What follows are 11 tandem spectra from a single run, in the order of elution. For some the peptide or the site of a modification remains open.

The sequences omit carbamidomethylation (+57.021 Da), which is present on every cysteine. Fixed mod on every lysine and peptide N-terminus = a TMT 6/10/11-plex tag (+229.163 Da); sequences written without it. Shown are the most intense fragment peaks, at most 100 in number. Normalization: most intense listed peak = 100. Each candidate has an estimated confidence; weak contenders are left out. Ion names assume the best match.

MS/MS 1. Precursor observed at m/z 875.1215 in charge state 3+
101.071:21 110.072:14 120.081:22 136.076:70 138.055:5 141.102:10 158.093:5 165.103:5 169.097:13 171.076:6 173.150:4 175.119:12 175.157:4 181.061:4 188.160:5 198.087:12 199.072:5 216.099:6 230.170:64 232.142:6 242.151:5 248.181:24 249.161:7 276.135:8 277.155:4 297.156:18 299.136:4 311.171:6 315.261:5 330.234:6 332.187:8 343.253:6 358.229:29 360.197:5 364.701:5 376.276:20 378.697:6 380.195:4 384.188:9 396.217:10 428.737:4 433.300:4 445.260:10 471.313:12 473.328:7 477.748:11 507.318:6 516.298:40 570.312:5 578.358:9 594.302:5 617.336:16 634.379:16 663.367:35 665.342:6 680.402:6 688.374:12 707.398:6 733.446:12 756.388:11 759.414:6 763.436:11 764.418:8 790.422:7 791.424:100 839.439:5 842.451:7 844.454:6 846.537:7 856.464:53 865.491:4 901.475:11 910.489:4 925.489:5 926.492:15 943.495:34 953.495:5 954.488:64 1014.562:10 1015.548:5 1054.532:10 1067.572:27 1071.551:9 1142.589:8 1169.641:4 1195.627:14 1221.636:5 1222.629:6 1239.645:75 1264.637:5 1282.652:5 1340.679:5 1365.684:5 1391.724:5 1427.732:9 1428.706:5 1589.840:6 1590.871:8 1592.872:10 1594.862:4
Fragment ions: 101.071 (imm(Q)), 120.081 (imm(F)), 136.076 (imm(Y)), 141.102 (internal-PA-CO), 158.093 (y1-NH3+), 169.097 (internal-PA), 175.119 (y1+), 198.087 (internal-QS-H2O), 216.099 (internal-QS), 230.170 (tag ion), 232.142 (y2+), 242.151 (internal-LQ), 249.161 (internal-YL-CO), 276.135 (internal-FQ), 277.155 (internal-YL), 297.156 (internal-PAQ), 330.234 (a1+), 358.229 (b1+), 360.197 (y3+), 384.188 (internal-PAQS), 428.737 (y9++), 445.260 (b2+), 516.298 (b3+), 617.336 (y6+), 663.367 (b4+), 688.374 (y7+), 759.414 (y8+), 791.424 (b5+), 839.439 (y9-NH3+), 856.464 (y9+), 925.489 (y10-H2O+), 926.492 (a6+), 943.495 (y10+), 954.488 (b6+), 1054.532 (y11-NH3+), 1067.572 (b7+), 1071.551 (y11+), 1142.589 (y12+), 1195.627 (b8+), 1221.636 (y13-H2O+), 1222.629 (y13-H2O+ isotope), 1239.645 (y13+), 1282.652 (b9+), 1340.679 (y14+), 1427.732 (y15+)
Assignment: QSAFQYLQSTPAQSPAAGTVQGR picked at isotope +1 (99%)
Theoretical neutral mass: 2621.3401 Da
Source protein: Cartilage intermediate layer protein 1 (CILP, O75339)
Protein's organism: Homo sapiens
Observed mass: 2622.343 Da (M+1 peak)

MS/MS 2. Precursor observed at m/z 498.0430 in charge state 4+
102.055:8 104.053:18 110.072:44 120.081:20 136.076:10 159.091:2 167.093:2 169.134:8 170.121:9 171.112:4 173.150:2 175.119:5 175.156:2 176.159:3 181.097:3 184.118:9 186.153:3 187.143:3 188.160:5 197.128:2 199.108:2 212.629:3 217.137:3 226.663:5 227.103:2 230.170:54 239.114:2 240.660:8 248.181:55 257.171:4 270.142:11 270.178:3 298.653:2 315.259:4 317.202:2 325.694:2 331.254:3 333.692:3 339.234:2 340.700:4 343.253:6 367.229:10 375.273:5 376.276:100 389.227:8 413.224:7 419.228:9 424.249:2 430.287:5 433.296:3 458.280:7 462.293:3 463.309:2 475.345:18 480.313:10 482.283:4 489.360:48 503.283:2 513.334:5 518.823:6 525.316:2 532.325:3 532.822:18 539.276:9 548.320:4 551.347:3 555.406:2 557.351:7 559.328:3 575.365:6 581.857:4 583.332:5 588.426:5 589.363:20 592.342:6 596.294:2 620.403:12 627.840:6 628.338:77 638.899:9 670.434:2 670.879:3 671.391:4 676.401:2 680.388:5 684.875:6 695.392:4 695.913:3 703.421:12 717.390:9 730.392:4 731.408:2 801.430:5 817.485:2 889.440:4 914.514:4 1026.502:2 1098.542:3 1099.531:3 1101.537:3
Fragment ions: 102.055 (imm(E)), 110.072 (imm(H)), 184.118 (b1++), 230.170 (tag ion), 240.660 (b2++), 339.234 (a1+), 367.229 (b1+), 376.276 (y1+), 389.227 (b5++), 433.296 (y2+), 480.313 (b2+), 548.320 (y3+), 914.514 (b6+)
Assignment: HIPEAHQATLLDGK picked at isotope +1 (50%) / LHAEPVPTLAFTHVAR picked at isotope +1 (15%) / other (35%)
Observed mass: 1988.143 Da (M+1 peak)

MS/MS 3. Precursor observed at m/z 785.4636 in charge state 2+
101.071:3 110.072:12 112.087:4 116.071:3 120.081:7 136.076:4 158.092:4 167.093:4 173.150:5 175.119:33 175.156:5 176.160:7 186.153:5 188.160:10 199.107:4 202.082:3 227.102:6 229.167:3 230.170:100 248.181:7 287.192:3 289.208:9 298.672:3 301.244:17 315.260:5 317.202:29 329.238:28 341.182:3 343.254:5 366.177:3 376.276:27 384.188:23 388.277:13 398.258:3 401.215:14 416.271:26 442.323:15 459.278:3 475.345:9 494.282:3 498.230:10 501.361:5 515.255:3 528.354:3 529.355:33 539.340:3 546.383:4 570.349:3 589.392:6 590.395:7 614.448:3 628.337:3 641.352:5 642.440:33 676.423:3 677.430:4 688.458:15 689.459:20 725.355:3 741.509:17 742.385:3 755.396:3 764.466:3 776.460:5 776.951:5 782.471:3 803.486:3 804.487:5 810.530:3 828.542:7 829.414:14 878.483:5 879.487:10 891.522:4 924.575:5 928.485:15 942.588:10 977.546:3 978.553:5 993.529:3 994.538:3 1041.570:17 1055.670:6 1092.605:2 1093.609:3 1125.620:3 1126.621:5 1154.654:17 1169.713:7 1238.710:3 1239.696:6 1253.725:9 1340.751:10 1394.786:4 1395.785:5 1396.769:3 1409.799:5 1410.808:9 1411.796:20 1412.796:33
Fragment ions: 112.087 (imm(R-NH3)), 158.092 (y1-NH3+), 175.119 (y1+), 199.107 (internal-PE-CO), 202.082 (internal-SN), 227.102 (internal-PE), 230.170 (tag ion), 289.208 (a1+), 317.202 (b1+), 384.188 (y3-NH3+), 388.277 (a2+), 398.258 (b2-H2O+), 401.215 (y3+), 416.271 (b2+), 498.230 (y4-NH3+), 501.361 (a3+), 515.255 (y4+), 529.355 (b3+), 614.448 (a4+), 628.337 (y5+), 642.440 (b4+), 725.355 (y6-NH3+), 741.509 (b5+), 742.385 (y6+), 776.460 (precursor-H2O++), 776.951 (precursor-NH3++), 810.530 (b6-H2O+), 828.542 (b6+), 829.414 (y7+), 924.575 (b7-H2O+), 928.485 (y8+), 942.588 (b7+), 1041.570 (y9+), 1055.670 (b8+), 1154.654 (y10+), 1169.713 (b9+), 1253.725 (y11+)
Assignment: SVLLVSNLNPER (99%)
Theoretical neutral mass: 1568.9089 Da
Source protein: Polypyrimidine tract-binding protein 1 (PTBP1, P26599)
Protein's organism: Homo sapiens
Observed mass: 1568.913 Da

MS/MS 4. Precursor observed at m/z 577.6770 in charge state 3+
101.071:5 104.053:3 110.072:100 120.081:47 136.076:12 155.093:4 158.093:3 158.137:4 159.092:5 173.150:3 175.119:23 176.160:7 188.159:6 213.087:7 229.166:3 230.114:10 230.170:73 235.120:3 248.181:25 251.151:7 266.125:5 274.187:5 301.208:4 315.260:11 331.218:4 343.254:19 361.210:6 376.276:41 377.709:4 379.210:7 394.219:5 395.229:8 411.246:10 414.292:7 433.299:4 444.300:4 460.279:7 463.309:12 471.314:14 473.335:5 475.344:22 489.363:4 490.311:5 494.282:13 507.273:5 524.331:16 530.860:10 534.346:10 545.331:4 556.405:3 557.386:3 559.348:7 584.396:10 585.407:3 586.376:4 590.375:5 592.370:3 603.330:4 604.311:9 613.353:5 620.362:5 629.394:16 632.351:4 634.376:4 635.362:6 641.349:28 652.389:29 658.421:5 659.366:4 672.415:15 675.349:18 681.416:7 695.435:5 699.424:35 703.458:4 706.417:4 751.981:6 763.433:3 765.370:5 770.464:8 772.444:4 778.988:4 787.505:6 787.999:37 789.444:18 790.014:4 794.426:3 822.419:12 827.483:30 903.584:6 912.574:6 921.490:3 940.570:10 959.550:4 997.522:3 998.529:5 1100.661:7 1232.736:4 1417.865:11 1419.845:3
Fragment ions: 101.071 (imm(Q)), 110.072 (imm(H)), 158.093 (y1-NH3+), 175.119 (y1+), 230.170 (tag ion), 274.187 (y2+), 315.260 (a1+), 343.254 (b1+), 379.210 (internal-LHQ), 394.219 (y3-NH3+), 395.229 (y6++), 411.246 (y3+), 414.292 (b2+), 471.314 (b3+), 524.331 (y4+), 556.405 (a4+), 584.396 (b4+), 635.362 (y5-NH3+), 652.389 (y5+), 681.416 (b5-H2O+), 699.424 (b5+), 770.464 (b6+), 789.444 (y6+), 827.483 (b7+), 912.574 (a8+), 940.570 (b8+), 959.550 (y8+)
Assignment: LAGLDAGLHQLHVR picked at isotope +2 (99%)
Theoretical neutral mass: 1727.9998 Da
Source protein: C-type lectin domain family 11 member A (CLEC11A, Q9Y240)
Protein's organism: Homo sapiens
Observed mass: 1730.009 Da (M+2 peak)

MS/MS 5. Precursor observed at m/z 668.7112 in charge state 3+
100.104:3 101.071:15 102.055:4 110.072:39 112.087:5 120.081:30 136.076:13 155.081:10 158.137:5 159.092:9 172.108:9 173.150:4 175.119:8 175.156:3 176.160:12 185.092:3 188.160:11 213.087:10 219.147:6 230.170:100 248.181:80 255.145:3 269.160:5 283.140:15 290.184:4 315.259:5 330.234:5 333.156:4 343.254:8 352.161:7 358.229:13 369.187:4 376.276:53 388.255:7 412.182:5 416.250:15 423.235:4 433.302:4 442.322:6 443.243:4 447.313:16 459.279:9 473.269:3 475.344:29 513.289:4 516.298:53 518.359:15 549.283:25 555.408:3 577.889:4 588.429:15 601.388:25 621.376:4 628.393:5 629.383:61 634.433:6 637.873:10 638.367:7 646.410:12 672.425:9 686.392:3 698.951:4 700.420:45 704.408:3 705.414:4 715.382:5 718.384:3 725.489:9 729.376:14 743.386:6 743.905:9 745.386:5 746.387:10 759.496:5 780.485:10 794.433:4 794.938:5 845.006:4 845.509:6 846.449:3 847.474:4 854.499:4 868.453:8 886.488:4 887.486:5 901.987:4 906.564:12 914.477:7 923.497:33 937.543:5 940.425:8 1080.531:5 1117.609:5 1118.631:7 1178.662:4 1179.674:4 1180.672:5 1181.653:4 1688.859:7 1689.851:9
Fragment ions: 101.071 (imm(Q)), 112.087 (imm(R-NH3)), 120.081 (imm(F)), 159.092 (imm(W)), 230.170 (tag ion), 369.187 (internal-PDR), 376.276 (y1+), 388.255 (a1+), 416.250 (b1+), 443.243 (b5++), 447.313 (y2+), 518.359 (y3+), 549.283 (b7++), 628.393 (y4-H2O+), 629.383 (y4-NH3+), 637.873 (y9++), 646.410 (y4+), 686.392 (y10-H2O++), 729.376 (b4+), 743.386 (b10++), 743.905 (y11++), 759.496 (y5+), 794.433 (y12++), 794.938 (y12++ isotope), 868.453 (b5-NH3+), 906.564 (y6+), 1080.531 (b7-NH3+), 1118.631 (y8+)
Assignment: WTPDRPDFLQAAK picked at isotope +1 (99%)
Theoretical neutral mass: 2002.1042 Da
Source protein: Nebulin (NEB, P20929)
Protein's organism: Homo sapiens
Observed mass: 2003.112 Da (M+1 peak)

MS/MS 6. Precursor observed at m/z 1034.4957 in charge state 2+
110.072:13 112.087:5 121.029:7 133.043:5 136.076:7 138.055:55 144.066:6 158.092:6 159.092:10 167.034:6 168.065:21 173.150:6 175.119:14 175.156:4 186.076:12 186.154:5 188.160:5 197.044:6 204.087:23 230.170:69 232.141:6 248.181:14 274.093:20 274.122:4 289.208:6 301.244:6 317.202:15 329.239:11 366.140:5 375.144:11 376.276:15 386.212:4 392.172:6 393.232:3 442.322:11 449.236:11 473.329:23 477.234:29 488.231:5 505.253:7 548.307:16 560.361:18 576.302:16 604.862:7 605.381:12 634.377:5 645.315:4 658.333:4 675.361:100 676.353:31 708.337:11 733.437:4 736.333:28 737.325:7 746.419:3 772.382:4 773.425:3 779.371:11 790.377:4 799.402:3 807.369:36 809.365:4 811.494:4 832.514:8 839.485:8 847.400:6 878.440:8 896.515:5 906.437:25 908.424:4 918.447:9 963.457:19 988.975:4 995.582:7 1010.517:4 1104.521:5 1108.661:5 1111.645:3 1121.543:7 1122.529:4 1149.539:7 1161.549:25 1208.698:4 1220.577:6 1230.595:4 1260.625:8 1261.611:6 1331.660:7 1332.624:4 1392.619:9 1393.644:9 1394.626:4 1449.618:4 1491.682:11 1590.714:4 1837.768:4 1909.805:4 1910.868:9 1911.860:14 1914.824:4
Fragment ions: 112.087 (imm(R-NH3)), 133.043 (imm(C(cam))), 158.092 (y1-NH3+), 159.092 (imm(W)), 175.119 (y1+), 230.170 (tag ion), 232.141 (y2+), 274.122 (internal-LC), 289.208 (a1+), 317.202 (b1+), 375.144 (y3-NH3+), 392.172 (y3+), 449.236 (a2+), 477.234 (b2+), 488.231 (y4-NH3+), 505.253 (y4+), 548.307 (a3+), 576.302 (b3+), 658.333 (y6-NH3+), 675.361 (y6+), 708.337 (a4+), 736.333 (b4+), 779.371 (a5+), 807.369 (b5+), 878.440 (a6+), 906.437 (b6+), 918.447 (y9+), 963.457 (b7+), 1104.521 (y10+), 1121.543 (a8+), 1149.539 (b8+), 1161.549 (y11+), 1220.577 (b9+), 1260.625 (y12+), 1331.660 (y13+), 1392.619 (b11+), 1491.682 (y14+)
Assignment: SCVCAVGWAGN[+0.9840]GILCGR picked at isotope +1 (90%)
Theoretical neutral mass: 2065.9699 Da
Source protein: Cartilage oligomeric matrix protein (COMP, P49747)
Protein's organism: Homo sapiens
Observed mass: 2066.977 Da (M+1 peak)

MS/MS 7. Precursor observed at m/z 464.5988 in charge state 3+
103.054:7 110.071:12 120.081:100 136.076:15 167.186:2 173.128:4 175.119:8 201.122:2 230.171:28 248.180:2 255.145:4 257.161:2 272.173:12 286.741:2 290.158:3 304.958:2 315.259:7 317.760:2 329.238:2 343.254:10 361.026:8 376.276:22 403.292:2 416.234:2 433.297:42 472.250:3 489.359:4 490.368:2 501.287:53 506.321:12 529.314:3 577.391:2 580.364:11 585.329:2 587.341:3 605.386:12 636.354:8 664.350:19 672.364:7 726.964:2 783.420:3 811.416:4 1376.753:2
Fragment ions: 120.081 (imm(F)), 136.076 (imm(Y)), 230.171 (tag ion), 329.238 (b1+), 376.276 (y1+), 433.297 (y2+), 501.287 (b3+), 580.364 (y3+), 636.354 (a4+), 664.350 (b4+), 783.420 (a5+), 811.416 (b5+)
Assignment: VGDYFFGK picked at isotope +1 (99%)
Theoretical neutral mass: 1389.7698 Da
Source protein: Endoplasmic reticulum aminopeptidase 1 (ERAP1, Q9NZ08)
Protein's organism: Homo sapiens
Observed mass: 1390.775 Da (M+1 peak)

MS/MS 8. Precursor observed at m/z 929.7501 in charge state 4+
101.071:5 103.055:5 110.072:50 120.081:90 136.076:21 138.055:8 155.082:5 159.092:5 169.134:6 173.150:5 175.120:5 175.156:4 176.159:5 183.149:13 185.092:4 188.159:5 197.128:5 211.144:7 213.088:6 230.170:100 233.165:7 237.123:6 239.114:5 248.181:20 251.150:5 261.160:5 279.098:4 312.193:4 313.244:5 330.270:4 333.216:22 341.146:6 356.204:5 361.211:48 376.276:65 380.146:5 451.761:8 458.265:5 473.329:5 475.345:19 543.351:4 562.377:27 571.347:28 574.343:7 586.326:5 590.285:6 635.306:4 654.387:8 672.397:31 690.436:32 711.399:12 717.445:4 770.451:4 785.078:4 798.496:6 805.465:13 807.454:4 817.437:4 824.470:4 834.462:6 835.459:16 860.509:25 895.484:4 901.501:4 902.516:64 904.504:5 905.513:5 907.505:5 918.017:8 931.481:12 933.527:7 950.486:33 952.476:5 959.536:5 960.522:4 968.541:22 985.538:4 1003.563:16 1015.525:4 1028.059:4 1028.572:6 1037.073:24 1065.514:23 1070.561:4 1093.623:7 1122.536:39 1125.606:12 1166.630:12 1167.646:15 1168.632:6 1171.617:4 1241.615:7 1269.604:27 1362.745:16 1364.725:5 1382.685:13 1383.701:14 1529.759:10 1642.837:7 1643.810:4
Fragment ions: 101.071 (imm(Q)), 110.072 (imm(H)), 120.081 (imm(F)), 136.076 (imm(Y)), 169.134 (internal-PV-CO), 183.149 (internal-PI-CO), 185.092 (internal-PD-CO), 197.128 (internal-PV), 211.144 (internal-PI), 213.088 (internal-PD), 230.170 (tag ion), 233.165 (internal-FL-CO), 239.114 (internal-HT), 251.150 (internal-IH), 261.160 (internal-FL), 279.098 (internal-YD), 312.193 (internal-PIT), 333.216 (a1+), 341.146 (internal-PDQ), 361.211 (b1+), 376.276 (y1+), 380.146 (internal-TYD), 451.761 (y6++), 458.265 (b2+), 475.345 (y2+), 543.351 (a3+), 562.377 (y3+), 571.347 (b3+), 574.343 (internal-TDK), 590.285 (internal-PITYD), 654.387 (b4-H2O+), 672.397 (b4+), 690.436 (y4+), 711.399 (internal-HTDK), 785.078 (b16+++), 805.465 (y5+), 817.437 (b17+++), 835.459 (b5+), 860.509 (y11++), 902.516 (y6+), 918.017 (y12++), 950.486 (b6+), 959.536 (y13-H2O++), 968.541 (y13++), 1003.563 (y7+), 1028.059 (y14-H2O++), 1037.073 (y14++), 1065.514 (b7+), 1093.623 (y15++), 1122.536 (b8+), 1166.630 (y8+), 1241.615 (a9+), 1269.604 (b9+), 1362.745 (y10+), 1382.685 (b10+), 1529.759 (b11+), 1642.837 (b12+)
Assignment: MPITYDN[+0.9840]GFLFIHTDKPVYTPDQSVK picked at isotope +1 (90%)
Theoretical neutral mass: 3713.9624 Da
Source protein: Complement C5 (C5, P01031)
Protein's organism: Homo sapiens
Observed mass: 3714.971 Da (M+1 peak)

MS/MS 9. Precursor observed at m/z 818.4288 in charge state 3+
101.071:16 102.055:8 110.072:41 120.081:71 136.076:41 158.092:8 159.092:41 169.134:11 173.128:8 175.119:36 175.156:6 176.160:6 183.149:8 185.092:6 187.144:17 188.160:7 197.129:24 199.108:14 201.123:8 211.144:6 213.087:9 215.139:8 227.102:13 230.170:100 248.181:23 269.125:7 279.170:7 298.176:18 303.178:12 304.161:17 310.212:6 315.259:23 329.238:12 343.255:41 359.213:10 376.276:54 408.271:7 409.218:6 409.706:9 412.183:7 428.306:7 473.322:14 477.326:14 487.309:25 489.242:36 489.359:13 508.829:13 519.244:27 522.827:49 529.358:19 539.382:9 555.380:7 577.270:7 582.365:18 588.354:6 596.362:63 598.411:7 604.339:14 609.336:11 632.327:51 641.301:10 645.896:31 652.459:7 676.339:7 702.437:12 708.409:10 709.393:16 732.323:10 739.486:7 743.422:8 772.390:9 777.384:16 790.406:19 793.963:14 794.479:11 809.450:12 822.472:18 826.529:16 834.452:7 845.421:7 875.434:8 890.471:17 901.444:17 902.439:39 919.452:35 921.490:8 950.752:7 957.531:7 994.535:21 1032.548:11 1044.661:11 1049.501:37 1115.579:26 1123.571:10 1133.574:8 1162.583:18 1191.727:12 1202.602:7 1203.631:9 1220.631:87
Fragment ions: 101.071 (imm(Q)), 102.055 (imm(E)), 120.081 (imm(F)), 158.092 (y1-NH3+), 159.092 (imm(W)), 175.119 (y1+), 230.170 (tag ion), 298.176 (internal-TVP), 359.213 (b1+), 409.218 (y3+), 412.183 (internal-PEGQ), 519.244 (b2+), 604.339 (a3+), 609.336 (y5+), 632.327 (b3+), 708.409 (y6+), 809.450 (y7+), 901.444 (b5-H2O+), 919.452 (b5+), 994.535 (y9+), 1032.548 (b6+), 1115.579 (b7-H2O+), 1123.571 (y10+), 1133.574 (b7+), 1202.602 (y11-H2O+), 1220.631 (y11+)
Assignment: ECIWTITVPEGQTVSLSFR picked at isotope +1 (99%)
Theoretical neutral mass: 2451.2671 Da
Source protein: Procollagen C-endopeptidase enhancer 1 (PCOLCE, Q15113)
Protein's organism: Homo sapiens
Observed mass: 2452.265 Da (M+1 peak)

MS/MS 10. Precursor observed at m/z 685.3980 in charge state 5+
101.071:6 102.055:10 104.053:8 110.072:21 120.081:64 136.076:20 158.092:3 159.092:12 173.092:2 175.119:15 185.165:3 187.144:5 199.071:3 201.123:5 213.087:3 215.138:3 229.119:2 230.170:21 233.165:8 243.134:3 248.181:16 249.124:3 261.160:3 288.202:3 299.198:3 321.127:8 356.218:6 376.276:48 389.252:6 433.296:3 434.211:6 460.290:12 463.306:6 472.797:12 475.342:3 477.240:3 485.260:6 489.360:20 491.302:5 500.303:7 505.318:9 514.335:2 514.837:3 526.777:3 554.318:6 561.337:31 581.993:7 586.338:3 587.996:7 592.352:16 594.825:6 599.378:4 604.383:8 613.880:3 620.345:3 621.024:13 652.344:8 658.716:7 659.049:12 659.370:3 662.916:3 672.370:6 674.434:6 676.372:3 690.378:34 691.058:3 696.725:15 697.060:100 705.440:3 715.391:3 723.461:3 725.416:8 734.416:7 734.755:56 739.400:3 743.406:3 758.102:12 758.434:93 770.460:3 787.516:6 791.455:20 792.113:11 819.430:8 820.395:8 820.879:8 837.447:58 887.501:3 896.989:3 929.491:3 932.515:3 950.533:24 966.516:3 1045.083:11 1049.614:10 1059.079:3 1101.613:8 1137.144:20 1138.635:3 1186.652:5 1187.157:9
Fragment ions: 102.055 (imm(E)), 120.081 (imm(F)), 158.092 (y1-NH3+), 173.092 (internal-TA), 175.119 (y1+), 187.144 (internal-TL-CO), 201.123 (internal-TV), 215.138 (internal-TL), 229.119 (internal-LD), 230.170 (tag ion), 233.165 (internal-LF-CO), 261.160 (internal-LF), 288.202 (y2+), 389.252 (y3+), 460.290 (y4+), 472.797 (b4++), 554.318 (b8+++), 561.337 (y5+), 587.996 (b9+++), 594.825 (b6++), 621.024 (b10+++), 652.344 (b7++), 658.716 (b11+++), 659.049 (b11+++ isotope), 672.370 (y6-H2O+), 690.378 (y6+), 697.060 (b12+++), 734.755 (b13+++), 758.434 (b14+++), 791.455 (b15+++), 819.430 (y7-H2O+), 837.447 (y7+), 932.515 (y8-H2O+), 950.533 (y8+), 1045.083 (b12++), 1137.144 (b14++)
Assignment: IKEDEDDKTVLDLAVVLFETATLR picked at isotope +2 (99%)
Theoretical neutral mass: 3419.9372 Da
Source protein: Endoplasmin (HSP90B1, P14625)
Protein's organism: Homo sapiens
Observed mass: 3421.954 Da (M+2 peak)

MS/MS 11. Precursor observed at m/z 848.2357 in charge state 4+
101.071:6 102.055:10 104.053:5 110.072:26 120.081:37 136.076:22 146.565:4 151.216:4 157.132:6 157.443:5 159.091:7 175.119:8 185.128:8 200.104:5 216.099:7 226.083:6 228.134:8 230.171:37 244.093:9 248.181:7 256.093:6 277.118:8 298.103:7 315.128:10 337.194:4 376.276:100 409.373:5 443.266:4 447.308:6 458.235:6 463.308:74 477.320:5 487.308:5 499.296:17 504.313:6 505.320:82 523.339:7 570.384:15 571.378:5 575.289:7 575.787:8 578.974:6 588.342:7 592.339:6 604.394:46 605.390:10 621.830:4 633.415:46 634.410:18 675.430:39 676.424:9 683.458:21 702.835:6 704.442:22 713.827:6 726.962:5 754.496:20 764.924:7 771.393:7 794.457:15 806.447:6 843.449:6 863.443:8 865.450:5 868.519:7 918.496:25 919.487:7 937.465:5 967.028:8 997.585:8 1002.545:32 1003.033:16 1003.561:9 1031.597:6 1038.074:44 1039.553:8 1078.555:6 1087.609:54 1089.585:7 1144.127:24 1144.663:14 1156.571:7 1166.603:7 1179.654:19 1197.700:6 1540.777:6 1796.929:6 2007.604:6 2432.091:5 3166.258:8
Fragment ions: 102.055 (imm(E)), 110.072 (imm(H)), 157.132 (internal-LA-CO), 185.128 (internal-LA), 216.099 (internal-NE-CO), 226.083 (internal-NE-H2O), 228.134 (internal-IN), 230.171 (tag ion), 244.093 (internal-NE), 315.128 (internal-ANE), 376.276 (y1+), 487.308 (y2-H2O+), 505.320 (y2+), 570.384 (b4+), 604.394 (y3+), 675.430 (y4+), 683.458 (b5+), 754.496 (b6+), 918.496 (y6+), 967.028 (b17++), 997.585 (b8+), 1002.545 (b18++), 1031.597 (y7+), 1038.074 (b19++), 1087.609 (b20++), 1144.127 (b21++), 1179.654 (b22++), 1197.700 (b10+)
Assignment: IGGILANELSVDEAALHAAVIAINEAVEK picked at isotope +1 (99%)
Theoretical neutral mass: 3387.9019 Da
Source protein: Ras GTPase-activating-like protein IQGAP2 (IQGAP2, Q13576)
Protein's organism: Homo sapiens
Observed mass: 3388.914 Da (M+1 peak)

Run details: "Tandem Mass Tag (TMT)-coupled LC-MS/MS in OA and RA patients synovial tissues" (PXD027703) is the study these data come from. This one is from Homo sapiens. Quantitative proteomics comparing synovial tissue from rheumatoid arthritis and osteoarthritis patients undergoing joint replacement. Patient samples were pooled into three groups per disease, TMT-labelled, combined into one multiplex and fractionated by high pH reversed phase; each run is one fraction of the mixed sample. Experimental condition: run type: fraction series; material: synovial tissue; mixed groups: rheumatoid arthritis pools and osteoarthritis pools; extract: high pH reversed-phase peptide fraction. The peptides result from digestion with trypsin. Instrument = Q Exactive; fragmentation = HCD.